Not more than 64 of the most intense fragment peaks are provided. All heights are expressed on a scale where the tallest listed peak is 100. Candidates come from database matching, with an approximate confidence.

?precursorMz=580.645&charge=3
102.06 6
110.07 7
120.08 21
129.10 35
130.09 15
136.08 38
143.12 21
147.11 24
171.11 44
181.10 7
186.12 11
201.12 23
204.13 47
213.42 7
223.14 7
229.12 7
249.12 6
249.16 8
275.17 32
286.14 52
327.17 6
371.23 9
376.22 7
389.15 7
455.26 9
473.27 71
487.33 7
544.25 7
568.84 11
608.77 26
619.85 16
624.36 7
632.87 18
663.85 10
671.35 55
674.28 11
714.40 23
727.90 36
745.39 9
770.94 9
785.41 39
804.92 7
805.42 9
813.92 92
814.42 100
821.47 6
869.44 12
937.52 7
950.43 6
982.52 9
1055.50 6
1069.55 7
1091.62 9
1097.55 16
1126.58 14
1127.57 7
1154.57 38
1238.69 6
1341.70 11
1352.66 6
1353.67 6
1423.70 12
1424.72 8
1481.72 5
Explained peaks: y1 +K 147.11 | y2 +G 204.13 | y3 +A 275.17 | y4 +T 376.22 | y5 +P 473.27 | y10 1091.62 | y11 +F 1238.69 | y11^2+ 619.85 | y12 +C 1341.70 | y12^2+ 671.35 | y13^2+ +I 727.90 | y14^2+ +D 785.41 | y15^2+ +G 813.92 | b2 +LG 171.11 | b3 +D 286.14 | y1-H2O 129.10 | y1-NH3 130.09 | y2-H2O 186.12 | y5-H2O 455.26 | y15-H2O^2+ 804.92 | a2 143.12 | SL internal 201.12 | DI internal 229.12 | PTAG internal 327.17 | GDIC internal 389.15 | immonium F 120.08 | immonium Y 136.08 | y15-H2O^2+ iso1 805.42 | y15^2+ iso1 814.42
Peptide candidates:
1. LGDICFSLRYVPTAGK (high)
PTMs: none
Share of listed intensity explained: 70%
Bond coverage: 11 of 15
Measured neutral mass: 1738.913 Da

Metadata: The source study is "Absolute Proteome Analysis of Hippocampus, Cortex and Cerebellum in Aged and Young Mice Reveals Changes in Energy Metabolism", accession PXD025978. The analysed material came from Mus musculus. Experimental condition: strain: C57BL/10J; extract: SDS lysate, MED FASP LysC and trypsin digest. The protease used was trypsin. Instrument: Q Exactive HF (fragmentation by HCD).